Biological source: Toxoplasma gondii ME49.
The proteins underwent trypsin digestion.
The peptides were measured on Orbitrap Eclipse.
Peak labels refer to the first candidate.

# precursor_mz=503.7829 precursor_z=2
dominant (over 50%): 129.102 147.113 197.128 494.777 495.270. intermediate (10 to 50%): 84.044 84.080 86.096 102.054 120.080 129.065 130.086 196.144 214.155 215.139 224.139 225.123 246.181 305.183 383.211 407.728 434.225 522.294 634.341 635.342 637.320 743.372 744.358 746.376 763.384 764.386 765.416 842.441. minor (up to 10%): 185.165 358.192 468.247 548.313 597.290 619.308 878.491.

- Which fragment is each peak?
  147.11 [y1], 246.18 [y2], 522.29 [y4], 637.32 [y5], 765.42 [y6], 383.21 [y6^2+], 878.49 [y7], 129.10 [y1-H2O], 130.09 [y1-NH3], 619.31 [y5-H2O], 224.14 [b2-H2O], 225.12 [b2-NH3], 468.25 [b4-NH3], 597.29 [b5-NH3], 743.37 [b6-H2O], 744.36 [b6-NH3], 842.44 [b7-H2O], 214.16 [a2], 494.78 [parent-H2O^2+], 495.27 [parent-NH3^2+], 84.04 [imm(E-H2O)], 84.08 [imm(K-NH3)], 86.10 [imm(L/I)], 102.05 [imm(E)], 120.08 [imm(F)]

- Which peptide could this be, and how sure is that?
  QLKDEFVK (firm)
Likely interfering peptide: EIESIESAK (2+, m/z 503.26): 305.18 [y3], 434.23 [y4], 634.34 [y6], 763.38 [y7]